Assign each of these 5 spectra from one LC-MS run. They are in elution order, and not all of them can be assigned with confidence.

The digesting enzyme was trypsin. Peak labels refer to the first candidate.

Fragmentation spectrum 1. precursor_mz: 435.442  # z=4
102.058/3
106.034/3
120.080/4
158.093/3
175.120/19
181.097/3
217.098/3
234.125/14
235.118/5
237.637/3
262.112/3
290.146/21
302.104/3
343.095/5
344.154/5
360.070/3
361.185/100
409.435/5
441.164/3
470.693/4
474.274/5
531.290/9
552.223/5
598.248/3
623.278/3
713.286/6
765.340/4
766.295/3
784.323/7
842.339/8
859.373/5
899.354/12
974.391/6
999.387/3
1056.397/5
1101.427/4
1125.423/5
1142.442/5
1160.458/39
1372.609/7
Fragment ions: 175.120 = y_1 +R | 290.146 = y_2 +D | 361.185 = y_3 +A | 181.097 = y_3(2+) | 474.274 = y_4 +L | 237.637 = y_4(2+) | 158.093 = y_1-NH3 | 344.154 = y_3-NH3 | 120.080 = Imm-F
Candidates:
#1 MGTNPENMFNELADR (probable, 90%)

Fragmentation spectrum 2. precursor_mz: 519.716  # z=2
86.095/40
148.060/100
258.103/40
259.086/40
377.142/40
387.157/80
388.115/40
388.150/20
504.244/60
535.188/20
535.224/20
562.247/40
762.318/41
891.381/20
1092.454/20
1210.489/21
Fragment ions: 148.060 = y_1 +E | 535.188 = y_4 +EEE | 504.244 = b_5 | 762.318 = b_7 +EE | 891.381 = b_8 +E
Candidates:
#1 EAGFVEEEE (probable, 90%)

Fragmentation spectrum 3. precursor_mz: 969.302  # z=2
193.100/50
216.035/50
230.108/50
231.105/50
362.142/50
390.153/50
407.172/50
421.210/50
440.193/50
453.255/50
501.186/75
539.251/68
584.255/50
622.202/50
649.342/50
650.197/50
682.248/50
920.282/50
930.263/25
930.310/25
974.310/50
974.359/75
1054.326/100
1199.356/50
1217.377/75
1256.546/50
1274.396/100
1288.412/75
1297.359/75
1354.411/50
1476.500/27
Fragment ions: nothing assigned
Candidates: unknown

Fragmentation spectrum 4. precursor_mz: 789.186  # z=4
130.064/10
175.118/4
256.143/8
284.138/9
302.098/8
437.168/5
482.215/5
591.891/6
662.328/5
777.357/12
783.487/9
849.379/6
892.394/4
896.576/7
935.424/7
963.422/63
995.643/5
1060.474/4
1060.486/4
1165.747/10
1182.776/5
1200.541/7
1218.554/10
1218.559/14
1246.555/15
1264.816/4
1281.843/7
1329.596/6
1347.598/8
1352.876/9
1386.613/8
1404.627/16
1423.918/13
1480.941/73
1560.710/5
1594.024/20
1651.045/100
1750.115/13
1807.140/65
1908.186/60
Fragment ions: 175.118 = y_1 +R | 1182.776 = y_11 | 591.891 = y_11(2+) | 1281.843 = y_12 +V | 1352.876 = y_13 +A | 1423.918 = y_14 +A | 1480.941 = y_15 +G | 1594.024 = y_16 +I | 1651.045 = y_17 +G | 1750.115 = y_18 +V | 1807.140 = y_19 +G | 1908.186 = y_20 +T | 302.098 = b_3 +ADD | 849.379 = b_7 | 963.422 = b_8 +N | 482.215 = b_8(2+) | 1060.474 = b_9 +P | 1246.555 = b_10 +W | 1347.598 = b_11 +T | 1404.627 = b_12 +G | 1560.710 = b_14 +VG | 783.487 = y_7-NH3 | 896.576 = y_8-NH3 | 995.643 = y_9-NH3 | 1165.747 = y_11-NH3 | 1264.816 = y_12-NH3 | 1329.596 = b_11-H2O | 1386.613 = b_12-H2O | 935.424 = a_8 | 1218.559 = a_10 | 284.138 = internal-PW
Candidates:
#1 ADDYVRENPWTGVGIGAAVGLVLGVLLSRR (secure, 99%)

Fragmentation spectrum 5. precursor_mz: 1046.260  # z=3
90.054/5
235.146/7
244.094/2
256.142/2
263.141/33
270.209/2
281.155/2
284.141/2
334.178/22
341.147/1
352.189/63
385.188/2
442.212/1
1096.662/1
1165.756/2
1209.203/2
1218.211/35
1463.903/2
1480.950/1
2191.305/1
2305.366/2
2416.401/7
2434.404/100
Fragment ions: nothing assigned
Candidates: unidentified